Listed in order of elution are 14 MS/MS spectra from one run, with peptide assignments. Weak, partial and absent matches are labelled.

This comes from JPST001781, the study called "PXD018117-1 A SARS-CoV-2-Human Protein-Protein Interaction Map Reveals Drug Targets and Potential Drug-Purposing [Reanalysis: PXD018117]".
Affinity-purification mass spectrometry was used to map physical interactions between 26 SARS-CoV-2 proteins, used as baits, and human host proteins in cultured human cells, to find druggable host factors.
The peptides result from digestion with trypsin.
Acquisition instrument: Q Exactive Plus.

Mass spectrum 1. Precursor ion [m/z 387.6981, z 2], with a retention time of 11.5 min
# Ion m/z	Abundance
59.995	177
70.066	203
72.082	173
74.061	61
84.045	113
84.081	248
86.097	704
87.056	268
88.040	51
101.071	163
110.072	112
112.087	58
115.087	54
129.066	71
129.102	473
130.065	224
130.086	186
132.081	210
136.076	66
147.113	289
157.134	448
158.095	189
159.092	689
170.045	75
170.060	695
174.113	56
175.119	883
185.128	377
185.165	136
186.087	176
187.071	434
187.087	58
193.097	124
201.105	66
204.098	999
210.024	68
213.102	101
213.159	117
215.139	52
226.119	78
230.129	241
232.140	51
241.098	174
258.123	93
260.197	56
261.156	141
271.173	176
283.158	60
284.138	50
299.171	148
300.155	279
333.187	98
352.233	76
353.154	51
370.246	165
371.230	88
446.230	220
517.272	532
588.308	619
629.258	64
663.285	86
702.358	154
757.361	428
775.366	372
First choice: WAAGQNK
ID confidence: good
Not ruled out: none
Matched intensity: 30%
Assigned peaks:
84.045 → immonium Q-NH3
84.081 → immonium K-NH3
87.056 → immonium N
101.071 → immonium Q
129.102 → y1-H2O
130.086 → y1-NH3
147.113 → y1
159.092 → immonium W
230.129 → a2
258.123 → b2
261.156 → y2
446.230 → y4
517.272 → y5
588.308 → y6

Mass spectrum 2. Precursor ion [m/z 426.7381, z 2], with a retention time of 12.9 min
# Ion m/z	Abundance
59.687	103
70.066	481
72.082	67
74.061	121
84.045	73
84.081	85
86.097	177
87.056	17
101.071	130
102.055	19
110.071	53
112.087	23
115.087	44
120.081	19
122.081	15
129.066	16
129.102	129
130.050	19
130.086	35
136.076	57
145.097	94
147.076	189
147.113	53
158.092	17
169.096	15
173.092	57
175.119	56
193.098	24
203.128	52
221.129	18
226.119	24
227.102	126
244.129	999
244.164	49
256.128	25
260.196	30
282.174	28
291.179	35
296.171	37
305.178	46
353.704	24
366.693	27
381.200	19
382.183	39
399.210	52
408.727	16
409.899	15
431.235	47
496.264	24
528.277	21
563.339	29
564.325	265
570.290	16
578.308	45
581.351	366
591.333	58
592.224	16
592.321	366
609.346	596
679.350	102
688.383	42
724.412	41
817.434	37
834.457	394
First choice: no confident match

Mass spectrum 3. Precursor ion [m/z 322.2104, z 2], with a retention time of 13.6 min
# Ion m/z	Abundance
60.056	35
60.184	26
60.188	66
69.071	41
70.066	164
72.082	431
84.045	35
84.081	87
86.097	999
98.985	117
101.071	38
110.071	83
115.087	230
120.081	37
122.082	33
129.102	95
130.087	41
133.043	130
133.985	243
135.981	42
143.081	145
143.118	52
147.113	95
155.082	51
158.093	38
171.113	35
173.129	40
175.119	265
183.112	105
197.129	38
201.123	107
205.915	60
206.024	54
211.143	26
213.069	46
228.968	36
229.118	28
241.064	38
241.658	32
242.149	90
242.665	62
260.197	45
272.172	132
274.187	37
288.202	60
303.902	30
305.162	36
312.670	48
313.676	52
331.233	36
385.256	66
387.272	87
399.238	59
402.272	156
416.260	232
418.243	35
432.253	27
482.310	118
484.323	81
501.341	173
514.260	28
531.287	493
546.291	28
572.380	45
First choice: AAVAAIK
ID confidence: good
Not ruled out: none
Matched intensity: 41%
Assigned peaks:
72.082 → immonium V
84.081 → immonium K-NH3
86.097 → immonium L/I
115.087 → a2
129.102 → y1-H2O
130.087 → y1-NH3
143.081 → b2
147.113 → y1
242.149 → b3
260.197 → y2
331.233 → y3
402.272 → y4
501.341 → y5
572.380 → y6

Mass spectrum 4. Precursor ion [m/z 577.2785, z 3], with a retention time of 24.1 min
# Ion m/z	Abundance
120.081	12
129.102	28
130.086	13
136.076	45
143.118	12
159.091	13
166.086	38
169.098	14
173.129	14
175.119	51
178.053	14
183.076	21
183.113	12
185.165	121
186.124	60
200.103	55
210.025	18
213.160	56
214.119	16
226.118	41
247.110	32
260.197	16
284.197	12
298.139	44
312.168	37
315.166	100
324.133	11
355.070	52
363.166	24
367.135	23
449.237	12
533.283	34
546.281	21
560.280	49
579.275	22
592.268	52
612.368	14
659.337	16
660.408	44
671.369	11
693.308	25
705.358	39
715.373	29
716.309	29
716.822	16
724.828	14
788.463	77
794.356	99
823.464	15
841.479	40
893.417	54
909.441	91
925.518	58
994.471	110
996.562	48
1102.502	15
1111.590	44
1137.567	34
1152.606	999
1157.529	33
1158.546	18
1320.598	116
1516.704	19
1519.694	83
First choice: NVTDVVNTC[Carbamidomethyl]HDAGISK
ID confidence: speculative
Not ruled out: none
Assigned peaks:
129.102 → y1-H2O
130.086 → y1-NH3
186.124 → a2
214.119 → b2
298.139 → b3-NH3
315.166 → b3
592.268 → y11-H2O++
1102.502 → y10
1516.704 → y14

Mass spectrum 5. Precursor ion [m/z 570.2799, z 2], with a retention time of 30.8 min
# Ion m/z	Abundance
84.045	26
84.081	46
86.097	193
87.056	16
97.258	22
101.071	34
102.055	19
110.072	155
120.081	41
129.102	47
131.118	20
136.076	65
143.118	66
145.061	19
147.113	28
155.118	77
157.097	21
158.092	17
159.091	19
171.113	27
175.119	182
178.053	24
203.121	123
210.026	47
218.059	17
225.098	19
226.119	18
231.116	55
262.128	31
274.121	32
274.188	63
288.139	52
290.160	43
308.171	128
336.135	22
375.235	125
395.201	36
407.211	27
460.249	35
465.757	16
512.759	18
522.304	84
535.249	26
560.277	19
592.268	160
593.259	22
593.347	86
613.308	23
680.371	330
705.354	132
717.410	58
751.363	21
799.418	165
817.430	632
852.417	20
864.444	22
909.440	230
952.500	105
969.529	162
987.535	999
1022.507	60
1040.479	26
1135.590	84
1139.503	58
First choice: no confident match

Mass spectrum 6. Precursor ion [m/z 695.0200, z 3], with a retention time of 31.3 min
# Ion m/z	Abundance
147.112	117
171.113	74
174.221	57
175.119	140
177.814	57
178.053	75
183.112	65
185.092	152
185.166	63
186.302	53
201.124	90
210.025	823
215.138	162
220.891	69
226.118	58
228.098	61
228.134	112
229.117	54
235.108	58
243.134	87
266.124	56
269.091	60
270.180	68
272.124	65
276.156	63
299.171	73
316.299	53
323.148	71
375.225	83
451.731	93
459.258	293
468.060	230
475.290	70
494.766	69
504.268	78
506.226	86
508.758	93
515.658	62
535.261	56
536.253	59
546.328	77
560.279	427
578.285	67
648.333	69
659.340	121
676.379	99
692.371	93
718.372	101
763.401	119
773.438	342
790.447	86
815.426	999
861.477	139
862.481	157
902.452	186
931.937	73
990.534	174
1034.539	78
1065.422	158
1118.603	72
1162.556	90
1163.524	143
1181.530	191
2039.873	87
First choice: SPHQLLSPSSFSPSATPSQK
ID confidence: good
Not ruled out: none
Matched intensity: 31%
Assigned peaks:
147.112 → y1
185.092 → b2
272.124 → internal-SPS
451.731 → y9++
459.258 → y4
506.226 → internal-PSSFS
508.758 → b10-H2O++
659.340 → b6-NH3
676.379 → b6
718.372 → y7
763.401 → b7
815.426 → y8
902.452 → y9
1034.539 → b10

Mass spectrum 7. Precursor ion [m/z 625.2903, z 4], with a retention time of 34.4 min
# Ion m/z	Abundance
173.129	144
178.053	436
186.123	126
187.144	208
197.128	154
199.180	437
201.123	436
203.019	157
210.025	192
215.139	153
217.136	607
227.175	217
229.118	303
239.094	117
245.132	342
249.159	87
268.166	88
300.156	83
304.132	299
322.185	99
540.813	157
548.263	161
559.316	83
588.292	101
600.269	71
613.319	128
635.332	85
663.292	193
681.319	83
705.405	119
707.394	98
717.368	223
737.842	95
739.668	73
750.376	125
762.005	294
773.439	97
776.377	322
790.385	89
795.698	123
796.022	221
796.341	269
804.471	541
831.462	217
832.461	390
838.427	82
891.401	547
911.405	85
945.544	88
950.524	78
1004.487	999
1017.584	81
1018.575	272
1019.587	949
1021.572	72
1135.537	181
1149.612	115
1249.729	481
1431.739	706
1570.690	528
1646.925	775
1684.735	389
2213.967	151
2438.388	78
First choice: LTALDYHNPAGFNC[Carbamidomethyl]KDETEFR
ID confidence: good
Not ruled out: none
Matched intensity: 15%
Assigned peaks:
187.144 → a2
197.128 → b2-H2O
215.139 → b2
268.166 → b3-H2O
322.185 → y2
681.319 → y5
762.005 → y19+++
796.341 → y6
911.405 → y15++
1570.690 → y13
1684.735 → y14

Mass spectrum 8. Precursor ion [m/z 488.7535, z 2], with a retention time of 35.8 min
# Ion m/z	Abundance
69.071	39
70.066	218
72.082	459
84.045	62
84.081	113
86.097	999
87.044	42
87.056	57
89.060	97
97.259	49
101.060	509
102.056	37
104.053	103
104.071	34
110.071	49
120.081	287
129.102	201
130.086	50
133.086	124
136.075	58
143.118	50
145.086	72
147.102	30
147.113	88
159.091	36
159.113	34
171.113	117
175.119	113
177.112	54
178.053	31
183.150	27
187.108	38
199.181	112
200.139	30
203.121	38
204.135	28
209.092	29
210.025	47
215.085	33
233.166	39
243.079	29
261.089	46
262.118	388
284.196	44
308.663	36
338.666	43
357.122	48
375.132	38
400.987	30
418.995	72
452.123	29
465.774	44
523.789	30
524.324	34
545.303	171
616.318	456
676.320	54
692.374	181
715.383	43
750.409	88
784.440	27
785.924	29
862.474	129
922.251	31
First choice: FNVPGTWR
ID confidence: tentative
Not ruled out: none
Assigned peaks:
70.066 → immonium P
72.082 → immonium V
87.056 → immonium N
120.081 → immonium F
159.091 → immonium W
175.119 → y1
262.118 → b2
308.663 → y5++
616.318 → b6
715.383 → y6

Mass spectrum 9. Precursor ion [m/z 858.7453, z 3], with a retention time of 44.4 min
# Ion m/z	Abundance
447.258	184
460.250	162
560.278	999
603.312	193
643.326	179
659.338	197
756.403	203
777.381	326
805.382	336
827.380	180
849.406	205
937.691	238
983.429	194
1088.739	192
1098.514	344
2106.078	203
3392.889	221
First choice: unidentified

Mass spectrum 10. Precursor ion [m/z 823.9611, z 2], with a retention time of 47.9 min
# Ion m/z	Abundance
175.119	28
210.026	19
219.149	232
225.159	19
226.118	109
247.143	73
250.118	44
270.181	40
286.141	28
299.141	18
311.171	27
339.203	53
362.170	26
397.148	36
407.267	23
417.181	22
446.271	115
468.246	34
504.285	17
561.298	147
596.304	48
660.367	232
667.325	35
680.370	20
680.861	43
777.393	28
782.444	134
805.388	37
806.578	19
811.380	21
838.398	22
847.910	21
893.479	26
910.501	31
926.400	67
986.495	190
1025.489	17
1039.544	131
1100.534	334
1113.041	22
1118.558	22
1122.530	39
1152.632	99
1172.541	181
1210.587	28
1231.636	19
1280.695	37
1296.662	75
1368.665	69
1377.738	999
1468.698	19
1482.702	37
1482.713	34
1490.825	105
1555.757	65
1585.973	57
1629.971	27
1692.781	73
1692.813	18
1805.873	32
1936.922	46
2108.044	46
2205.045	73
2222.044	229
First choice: unidentified

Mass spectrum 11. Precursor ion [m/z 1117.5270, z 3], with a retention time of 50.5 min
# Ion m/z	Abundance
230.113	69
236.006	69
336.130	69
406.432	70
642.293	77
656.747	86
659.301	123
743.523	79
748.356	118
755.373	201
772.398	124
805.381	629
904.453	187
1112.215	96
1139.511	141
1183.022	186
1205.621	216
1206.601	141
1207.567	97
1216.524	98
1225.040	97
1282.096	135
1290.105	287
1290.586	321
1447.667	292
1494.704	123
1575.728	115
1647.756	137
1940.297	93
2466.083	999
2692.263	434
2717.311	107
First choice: no confident match

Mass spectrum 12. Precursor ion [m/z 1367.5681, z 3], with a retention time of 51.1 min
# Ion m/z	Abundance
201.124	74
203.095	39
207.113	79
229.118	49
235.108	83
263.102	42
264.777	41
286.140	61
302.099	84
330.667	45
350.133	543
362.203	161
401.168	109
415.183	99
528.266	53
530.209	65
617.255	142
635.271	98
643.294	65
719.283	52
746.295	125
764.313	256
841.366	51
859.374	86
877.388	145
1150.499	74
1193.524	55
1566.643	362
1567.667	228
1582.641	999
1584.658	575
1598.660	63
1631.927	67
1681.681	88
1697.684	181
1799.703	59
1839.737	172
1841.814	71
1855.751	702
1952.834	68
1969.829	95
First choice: unassigned

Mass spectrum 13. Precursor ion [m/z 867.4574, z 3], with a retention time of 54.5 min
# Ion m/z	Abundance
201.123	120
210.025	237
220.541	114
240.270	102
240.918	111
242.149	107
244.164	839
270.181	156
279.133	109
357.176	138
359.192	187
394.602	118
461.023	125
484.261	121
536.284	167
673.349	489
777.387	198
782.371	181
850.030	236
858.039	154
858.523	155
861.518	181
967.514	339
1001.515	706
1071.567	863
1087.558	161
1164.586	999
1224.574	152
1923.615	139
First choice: ATLKPEGQAALDQLYSQLSNLDPK
ID confidence: good
Not ruled out: none
Matched intensity: 53%
Assigned peaks:
201.123 → internal-LS
242.149 → internal-QL
244.164 → y2
357.176 → internal-LDQ
359.192 → y3
484.261 → b10++
673.349 → y6
967.514 → b10
1001.515 → y9
1164.586 → y10

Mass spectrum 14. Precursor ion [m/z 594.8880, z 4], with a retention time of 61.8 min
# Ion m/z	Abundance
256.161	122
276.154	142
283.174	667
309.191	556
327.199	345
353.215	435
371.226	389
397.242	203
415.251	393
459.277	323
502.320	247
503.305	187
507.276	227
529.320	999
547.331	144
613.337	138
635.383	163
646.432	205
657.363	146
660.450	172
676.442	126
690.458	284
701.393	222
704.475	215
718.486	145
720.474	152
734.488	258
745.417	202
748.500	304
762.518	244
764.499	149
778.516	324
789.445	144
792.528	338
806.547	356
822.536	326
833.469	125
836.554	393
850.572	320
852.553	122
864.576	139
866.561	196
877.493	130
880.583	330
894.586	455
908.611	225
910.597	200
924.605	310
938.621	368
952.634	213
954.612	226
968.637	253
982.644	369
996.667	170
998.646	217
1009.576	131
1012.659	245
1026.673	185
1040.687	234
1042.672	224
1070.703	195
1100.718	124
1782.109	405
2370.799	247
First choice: not identified